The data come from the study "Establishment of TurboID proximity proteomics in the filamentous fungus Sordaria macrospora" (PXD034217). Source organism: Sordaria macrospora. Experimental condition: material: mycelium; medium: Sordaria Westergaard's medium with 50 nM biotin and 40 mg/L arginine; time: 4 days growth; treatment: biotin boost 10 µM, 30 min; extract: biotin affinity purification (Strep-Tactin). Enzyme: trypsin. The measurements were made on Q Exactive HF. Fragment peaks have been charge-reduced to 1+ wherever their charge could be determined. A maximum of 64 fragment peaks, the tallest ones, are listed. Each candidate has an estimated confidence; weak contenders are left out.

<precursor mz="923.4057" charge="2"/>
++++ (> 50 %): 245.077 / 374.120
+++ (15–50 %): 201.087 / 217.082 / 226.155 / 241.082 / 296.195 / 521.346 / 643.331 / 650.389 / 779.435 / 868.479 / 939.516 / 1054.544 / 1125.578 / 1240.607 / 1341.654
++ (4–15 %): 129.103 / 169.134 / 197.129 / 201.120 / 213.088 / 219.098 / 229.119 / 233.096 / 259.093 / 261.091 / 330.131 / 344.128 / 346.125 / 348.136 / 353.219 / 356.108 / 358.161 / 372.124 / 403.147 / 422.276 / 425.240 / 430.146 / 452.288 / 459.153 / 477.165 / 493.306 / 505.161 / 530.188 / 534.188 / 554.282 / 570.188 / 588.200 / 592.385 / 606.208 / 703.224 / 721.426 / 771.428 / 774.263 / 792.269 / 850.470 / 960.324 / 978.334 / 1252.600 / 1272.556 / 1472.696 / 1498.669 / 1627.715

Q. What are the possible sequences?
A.
1. DEEMTDADAPKPVVEEA, confident

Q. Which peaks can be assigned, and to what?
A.
b3: 374.120
b2: 245.077
y8: 868.479
y2-H2O: 201.087
int PK: 226.155
y6: 643.331
a2: 217.082
y9: 939.516
y13: 1341.654
int PKPVV: 521.346
y12: 1240.607
int PKPVVE: 650.389
int EE-H2O: 241.082
y11: 1125.578
y10: 1054.544
int PVV: 296.195
int PVVEE: 554.282
b4: 505.161
int EE: 259.093
y8-H2O: 850.470
int PVVE: 425.240
y14: 1472.696
int PKPV: 422.276
y3-H2O: 330.131
int VE: 229.119
b3-H2O: 356.108
b5: 606.208
int PV: 197.129
y2: 219.098
b5-H2O: 588.200
b9: 978.334
int MT: 233.096
int TDAD: 403.147
b9-H2O: 960.324
int EM: 261.091
int VEE: 358.161
b15: 1627.715
y7: 771.428
b7-H2O: 774.263
b7: 792.269
b6-H2O: 703.224
b14: 1498.669
a3: 346.125
int PV-CO: 169.134
a4: 477.165

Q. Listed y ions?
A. y2, y6, y7, y8, y9, y10, y11, y12, y13 and y14.

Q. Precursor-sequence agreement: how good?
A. The expected m/z is 923.4066, making the error -0.9 ppm.

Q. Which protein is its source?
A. Heat shock protein Hsp88 (SMACR_01721, A0A8S8ZYJ1), residues 691 to 707.